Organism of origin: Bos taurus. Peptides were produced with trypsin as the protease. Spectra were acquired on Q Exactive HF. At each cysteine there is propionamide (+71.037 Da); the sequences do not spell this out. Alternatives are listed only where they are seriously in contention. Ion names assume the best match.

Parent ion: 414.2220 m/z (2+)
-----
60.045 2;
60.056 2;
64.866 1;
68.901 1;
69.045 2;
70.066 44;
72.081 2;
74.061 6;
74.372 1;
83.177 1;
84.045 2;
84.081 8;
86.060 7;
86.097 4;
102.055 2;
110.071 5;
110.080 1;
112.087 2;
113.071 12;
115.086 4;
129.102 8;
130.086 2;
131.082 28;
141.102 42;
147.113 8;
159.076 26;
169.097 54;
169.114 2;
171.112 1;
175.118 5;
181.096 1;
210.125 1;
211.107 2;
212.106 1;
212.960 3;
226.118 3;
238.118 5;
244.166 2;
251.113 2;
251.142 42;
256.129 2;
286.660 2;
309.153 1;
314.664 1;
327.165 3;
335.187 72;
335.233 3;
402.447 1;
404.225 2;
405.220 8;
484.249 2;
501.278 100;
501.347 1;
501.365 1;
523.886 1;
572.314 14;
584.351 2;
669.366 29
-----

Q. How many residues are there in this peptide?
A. Residue count: 8.

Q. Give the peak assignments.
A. 175.12: y1+ | 404.23: y3+ | 501.28: y4+ | 251.14: y4++ | 572.31: y5+ | 286.66: y5++ | 669.37: y6+ | 335.19: y6++ | 159.08: b2+ | 256.13: b3+ | 327.17: b4+ | 484.25: y4-NH3+ | 238.12: b3-H2O+ | 309.15: b4-H2O+ | 131.08: a2+ | 405.22: parent-H2O++ | 141.10: internal PA-CO | 169.10: internal PA | 226.12: internal PQ | 70.07: imm P | 74.06: imm T | 84.05: imm Q-NH3 | 112.09: imm R-NH3

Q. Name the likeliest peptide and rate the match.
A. GTPAPQTR, probability 0.99